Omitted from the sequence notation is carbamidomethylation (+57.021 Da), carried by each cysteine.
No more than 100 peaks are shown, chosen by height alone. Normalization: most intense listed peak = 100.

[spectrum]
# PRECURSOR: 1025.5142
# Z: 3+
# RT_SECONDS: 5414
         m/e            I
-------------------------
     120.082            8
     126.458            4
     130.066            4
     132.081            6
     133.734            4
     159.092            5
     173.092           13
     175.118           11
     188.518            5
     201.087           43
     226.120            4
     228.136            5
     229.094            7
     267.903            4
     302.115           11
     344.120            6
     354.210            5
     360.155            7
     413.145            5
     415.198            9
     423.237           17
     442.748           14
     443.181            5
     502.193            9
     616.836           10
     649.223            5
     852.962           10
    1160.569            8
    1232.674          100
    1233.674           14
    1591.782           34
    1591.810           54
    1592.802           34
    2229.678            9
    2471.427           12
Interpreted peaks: 120.08 F immonium; 159.09 W immonium; 173.09 a2; 175.12 y1; 201.09 b2; 226.12 internal PQ; 228.14 internal IN; 229.09 internal NN; 302.12 internal WD; 344.12 internal NND; 360.16 internal PFD; 415.20 internal WDL; 423.24 y3; 502.19 internal AEWD; 616.84 y10++; 852.96 y14++; 1232.67 y10; 1233.67 y10 isotope; 1591.81 y13; 1592.80 y13 isotope
Leading candidate: AEINNDVAEWDLIPFDPQKLVEDFTR
P(correct): 60%

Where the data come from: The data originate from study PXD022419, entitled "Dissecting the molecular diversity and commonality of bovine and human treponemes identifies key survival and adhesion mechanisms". Experimental condition: material: cell pellet. The digesting enzyme was trypsin. The instrument used was Q Exactive.